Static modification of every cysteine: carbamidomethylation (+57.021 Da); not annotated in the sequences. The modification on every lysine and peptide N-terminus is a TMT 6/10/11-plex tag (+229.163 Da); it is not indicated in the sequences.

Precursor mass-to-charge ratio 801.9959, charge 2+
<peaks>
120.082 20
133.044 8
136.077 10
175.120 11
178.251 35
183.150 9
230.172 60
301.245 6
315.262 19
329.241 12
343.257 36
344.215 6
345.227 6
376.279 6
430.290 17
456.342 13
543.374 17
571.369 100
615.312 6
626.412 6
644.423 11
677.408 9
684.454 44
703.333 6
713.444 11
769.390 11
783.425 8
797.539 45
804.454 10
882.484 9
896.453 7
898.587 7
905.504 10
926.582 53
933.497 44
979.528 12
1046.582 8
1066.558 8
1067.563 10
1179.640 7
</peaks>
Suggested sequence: LIDILEP[+15.9949]TSK
Match confidence: moderate, 70%
Observed mass: 1601.977 Da
Annotation:
y1 +K 376.279
y4 +P[+15.9949]TS 677.408
b1 +L 343.257
b2 +I 456.342
b3 +D 571.369
b4 +I 684.454
b5 +L 797.539
b6 +E 926.582
a1 315.262
a3 543.374
a6 898.587
tag ion 230.172

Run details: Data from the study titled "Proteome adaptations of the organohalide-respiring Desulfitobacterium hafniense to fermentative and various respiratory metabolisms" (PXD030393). Sample source (organism): Desulfitobacterium hafniense DCB-2. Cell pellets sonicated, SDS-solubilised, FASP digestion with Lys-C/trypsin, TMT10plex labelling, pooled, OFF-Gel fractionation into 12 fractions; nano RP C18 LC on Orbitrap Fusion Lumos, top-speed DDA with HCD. Enzymatic digestion was performed using trypsin. Mass spectrometer: Orbitrap Fusion Lumos. Fragmentation method: HCD.